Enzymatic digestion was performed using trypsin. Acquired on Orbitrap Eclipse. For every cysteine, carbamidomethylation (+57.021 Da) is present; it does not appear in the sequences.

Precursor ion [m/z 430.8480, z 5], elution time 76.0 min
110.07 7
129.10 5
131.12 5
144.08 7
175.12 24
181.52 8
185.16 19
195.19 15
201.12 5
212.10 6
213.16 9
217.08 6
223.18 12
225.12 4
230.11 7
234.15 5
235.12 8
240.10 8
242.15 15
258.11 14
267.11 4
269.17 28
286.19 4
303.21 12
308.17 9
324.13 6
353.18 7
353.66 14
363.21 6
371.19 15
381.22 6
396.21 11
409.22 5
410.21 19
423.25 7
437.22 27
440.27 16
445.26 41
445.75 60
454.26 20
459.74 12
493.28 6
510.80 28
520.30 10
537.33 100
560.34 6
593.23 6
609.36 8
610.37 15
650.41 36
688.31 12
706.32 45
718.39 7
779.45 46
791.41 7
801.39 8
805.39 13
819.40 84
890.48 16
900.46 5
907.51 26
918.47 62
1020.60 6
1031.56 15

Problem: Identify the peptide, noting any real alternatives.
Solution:
1. LGHEPGDLVLVIQELPHKR - 0.99

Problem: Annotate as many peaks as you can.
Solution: 110.07 imm. H, 175.12 y1, 185.16 LV-CO internal, 213.16 LV internal, 230.11 QE-CO internal, 235.12 PH internal, 240.10 QE-H2O internal, 242.15 IQ internal, 258.11 QE internal, 267.11 HE internal, 269.17 y4^2+, 286.19 y2-NH3, 303.21 y2, 308.17 b3, 324.13 GHE internal, 353.18 IQE-H2O internal, 353.66 b7^2+, 363.21 PHK internal, 371.19 IQE internal, 381.22 y6-H2O^2+, 409.22 a4, 410.21 b8^2+, 423.25 y3-NH3, 437.22 b4, 440.27 y3, 445.26 y7-H2O^2+, 445.75 y7-NH3^2+, 454.26 y7^2+, 459.74 b9^2+, 510.80 y8^2+, 520.30 y4-NH3, 537.33 y4, 560.34 y9^2+, 650.41 y5, 688.31 b7-H2O, 706.32 b7, 779.45 y6, 791.41 a8, 801.39 b8-H2O, 819.40 b8, 890.48 y7-NH3, 900.46 b9-H2O, 907.51 y7, 918.47 b9, 1020.60 y8, 1031.56 b10